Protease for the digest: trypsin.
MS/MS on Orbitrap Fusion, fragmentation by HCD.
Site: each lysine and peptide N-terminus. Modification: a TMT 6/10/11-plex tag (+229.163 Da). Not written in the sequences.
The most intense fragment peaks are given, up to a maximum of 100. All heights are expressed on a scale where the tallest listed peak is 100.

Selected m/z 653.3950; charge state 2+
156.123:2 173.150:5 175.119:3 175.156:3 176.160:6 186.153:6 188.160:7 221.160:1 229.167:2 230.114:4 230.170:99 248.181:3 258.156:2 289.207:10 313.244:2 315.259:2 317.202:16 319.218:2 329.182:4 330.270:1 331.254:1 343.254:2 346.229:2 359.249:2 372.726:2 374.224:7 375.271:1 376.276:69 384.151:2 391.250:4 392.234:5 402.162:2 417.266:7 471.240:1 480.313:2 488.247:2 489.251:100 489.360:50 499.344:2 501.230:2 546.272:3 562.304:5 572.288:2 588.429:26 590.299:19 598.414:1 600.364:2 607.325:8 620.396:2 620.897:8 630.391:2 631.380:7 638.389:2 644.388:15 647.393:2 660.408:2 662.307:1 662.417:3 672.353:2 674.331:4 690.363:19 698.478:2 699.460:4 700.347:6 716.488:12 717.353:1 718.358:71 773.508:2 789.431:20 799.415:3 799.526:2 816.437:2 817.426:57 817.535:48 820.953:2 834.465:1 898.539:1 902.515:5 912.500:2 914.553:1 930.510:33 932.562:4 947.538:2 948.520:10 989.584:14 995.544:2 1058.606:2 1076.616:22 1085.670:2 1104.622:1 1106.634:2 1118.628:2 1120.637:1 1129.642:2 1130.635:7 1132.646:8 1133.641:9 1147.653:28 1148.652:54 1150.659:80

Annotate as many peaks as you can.
376.276 (y1+ +K), 489.360 (y2+ +L), 588.429 (y3+ +V), 716.488 (y4+ +Q), 817.535 (y5+ +T), 932.562 (y6+ +D), 989.584 (y7+ +G), 317.202 (b1+ +S), 374.224 (b2+ +G), 489.251 (b3+ +D), 590.299 (b4+ +T), 718.358 (b5+ +Q), 817.426 (b6+ +V), 930.510 (b7+ +L), 359.249 (y1-NH3+), 698.478 (y4-H2O+), 699.460 (y4-NH3+), 799.526 (y5-H2O+), 914.553 (y6-H2O+), 471.240 (b3-H2O+), 572.288 (b4-H2O+), 700.347 (b5-H2O+), 799.415 (b6-H2O+), 912.500 (b7-H2O+), 289.207 (a1+), 346.229 (a2+), 562.304 (a4+), 690.363 (a5+), 789.431 (a6+), 902.515 (a7+), 644.388 (prec-H2O++), 230.114 (TQ internal), 329.182 (TQV internal), 402.162 (GDTQ internal), 230.170 (intact tag)

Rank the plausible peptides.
{"SGDTQVLK": "very high"}

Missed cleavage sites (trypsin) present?
Zero.

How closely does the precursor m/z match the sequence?
The theoretical value, m/z 653.3926, yields a relative error of +3.7 ppm.

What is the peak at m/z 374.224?
Peak at m/z 374.224, assigned b2+: the first 2 residues (SG), charge 1+.

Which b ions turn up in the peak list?
b1, b2, b3, b4, b5, b6 and b7.